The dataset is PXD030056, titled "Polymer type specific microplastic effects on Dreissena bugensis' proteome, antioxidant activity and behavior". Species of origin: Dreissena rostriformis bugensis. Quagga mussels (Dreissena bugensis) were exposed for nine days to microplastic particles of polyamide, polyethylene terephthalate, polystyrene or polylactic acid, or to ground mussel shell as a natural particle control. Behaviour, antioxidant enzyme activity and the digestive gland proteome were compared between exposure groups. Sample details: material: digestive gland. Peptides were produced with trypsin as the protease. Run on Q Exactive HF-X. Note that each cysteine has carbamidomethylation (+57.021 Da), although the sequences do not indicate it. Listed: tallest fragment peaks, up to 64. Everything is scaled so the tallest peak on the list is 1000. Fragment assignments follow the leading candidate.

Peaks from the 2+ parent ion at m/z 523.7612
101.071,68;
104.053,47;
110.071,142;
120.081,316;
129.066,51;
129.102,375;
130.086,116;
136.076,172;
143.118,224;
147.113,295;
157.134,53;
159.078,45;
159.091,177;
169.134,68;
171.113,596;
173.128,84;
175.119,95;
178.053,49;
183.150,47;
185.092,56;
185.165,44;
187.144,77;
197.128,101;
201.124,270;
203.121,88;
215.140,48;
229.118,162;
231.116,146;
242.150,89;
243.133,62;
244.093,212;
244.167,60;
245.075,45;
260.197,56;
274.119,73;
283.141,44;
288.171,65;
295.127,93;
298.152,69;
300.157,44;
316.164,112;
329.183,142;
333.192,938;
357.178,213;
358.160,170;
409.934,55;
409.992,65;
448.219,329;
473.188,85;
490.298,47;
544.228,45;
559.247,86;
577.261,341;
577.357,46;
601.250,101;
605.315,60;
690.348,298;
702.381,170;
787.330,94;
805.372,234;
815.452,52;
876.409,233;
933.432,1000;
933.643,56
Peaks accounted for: 147.113 -> y(1) +K; 333.192 -> y(2) +W; 448.219 -> y(3) +D; 577.261 -> y(4) +E; 690.348 -> y(5) +I; 805.372 -> y(6) +D; 876.409 -> y(7) +A; 933.432 -> y(8) +G; 171.113 -> b(2) +IG; 242.150 -> b(3) +A; 357.178 -> b(4) +D; 129.102 -> y(1)-H2O; 130.086 -> y(1)-NH3; 316.164 -> y(2)-NH3; 559.247 -> y(4)-H2O; 143.118 -> a(2); 329.183 -> a(4); 101.071 -> internal GA-CO; 129.066 -> internal GA; 201.124 -> internal DI-CO; 215.140 -> internal IE-CO; 229.118 -> internal DI; 243.133 -> internal IE; 244.093 -> internal GAD; 245.075 -> internal ED; 300.157 -> internal ADI; 358.160 -> internal DIE; 473.188 -> internal DIED; 159.091 -> immonium W
Likeliest peptide: IGADIEDWK - very high, 99%
Modified residues: none; Monoisotopic mass: 1045.5080 Da; Precursor mass error: -0.2 ppm; Matched intensity: 71%; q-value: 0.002; Protein match: Uncharacterized protein (DPMN_032298, A0A9D4M2L6); Measured neutral mass: 1045.508 Da; Specificity: one end was not made by the enzyme